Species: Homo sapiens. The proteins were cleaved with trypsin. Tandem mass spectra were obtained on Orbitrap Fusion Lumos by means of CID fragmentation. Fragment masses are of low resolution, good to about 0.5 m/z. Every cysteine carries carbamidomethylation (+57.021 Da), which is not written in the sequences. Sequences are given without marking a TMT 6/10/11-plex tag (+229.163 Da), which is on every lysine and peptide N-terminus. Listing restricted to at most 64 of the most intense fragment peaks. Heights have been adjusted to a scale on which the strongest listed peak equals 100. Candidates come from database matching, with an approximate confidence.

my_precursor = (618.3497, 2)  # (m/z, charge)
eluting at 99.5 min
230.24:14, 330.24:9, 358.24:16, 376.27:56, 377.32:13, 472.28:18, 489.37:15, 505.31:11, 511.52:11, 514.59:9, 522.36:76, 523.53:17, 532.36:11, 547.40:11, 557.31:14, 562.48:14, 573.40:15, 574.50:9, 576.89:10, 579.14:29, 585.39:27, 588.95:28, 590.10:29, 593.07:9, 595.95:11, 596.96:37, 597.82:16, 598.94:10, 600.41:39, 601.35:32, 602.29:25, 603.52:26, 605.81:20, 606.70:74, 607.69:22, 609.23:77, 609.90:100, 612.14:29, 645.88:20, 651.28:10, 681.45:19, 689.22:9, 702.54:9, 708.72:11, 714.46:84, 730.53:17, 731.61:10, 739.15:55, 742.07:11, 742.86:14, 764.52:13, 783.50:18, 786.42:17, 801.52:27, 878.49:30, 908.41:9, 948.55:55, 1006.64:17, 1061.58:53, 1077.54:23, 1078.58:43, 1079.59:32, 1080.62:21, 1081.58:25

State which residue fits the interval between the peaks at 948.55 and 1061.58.
Peak-to-peak difference 113.03; matches leucine or isoleucine (L/I), residue mass 113.08.

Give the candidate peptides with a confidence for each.
QNLESFIR (99%)

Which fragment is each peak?
y4 at 522.36, y5 +E at 651.28, y6 +L at 764.52, y7 +N at 878.49, b1 +Q at 358.24, b2 +N at 472.28, b3 +L at 585.39, b4 +E at 714.46, b5 +S at 801.52, b6 +F at 948.55, b7 +I at 1061.58, y4-NH3 at 505.31, b5-H2O at 783.50, a1 at 330.24, a3 at 557.31, prec-H2O++ at 609.23, y4 M+1 at 523.53